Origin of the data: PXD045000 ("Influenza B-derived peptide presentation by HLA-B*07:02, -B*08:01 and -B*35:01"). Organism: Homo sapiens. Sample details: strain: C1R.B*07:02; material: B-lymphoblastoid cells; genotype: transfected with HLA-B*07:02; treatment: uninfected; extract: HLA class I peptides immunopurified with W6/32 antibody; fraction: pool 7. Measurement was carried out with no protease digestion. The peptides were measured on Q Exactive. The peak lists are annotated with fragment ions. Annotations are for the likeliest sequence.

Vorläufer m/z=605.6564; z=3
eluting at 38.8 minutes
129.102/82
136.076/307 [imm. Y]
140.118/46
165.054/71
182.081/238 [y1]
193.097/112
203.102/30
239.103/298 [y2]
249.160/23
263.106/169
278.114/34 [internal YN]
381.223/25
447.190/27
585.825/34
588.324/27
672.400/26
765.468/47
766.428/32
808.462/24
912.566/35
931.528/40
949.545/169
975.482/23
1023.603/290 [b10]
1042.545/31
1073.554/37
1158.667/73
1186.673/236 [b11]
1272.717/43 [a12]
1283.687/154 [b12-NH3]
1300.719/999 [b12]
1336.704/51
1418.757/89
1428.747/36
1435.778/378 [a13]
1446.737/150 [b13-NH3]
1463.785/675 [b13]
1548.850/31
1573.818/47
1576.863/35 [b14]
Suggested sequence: KVVIRGAGNQYNYIGY
Certainty: 90%
Other contenders: nothing close
Modified residues: none | Calculated monoisotopic mass: 1813.9475 Da | Intensity explained: 73% | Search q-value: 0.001 | Species: Homo sapiens | Precursor neutral mass: 1813.947 Da | Order taken from the database: K1-Q10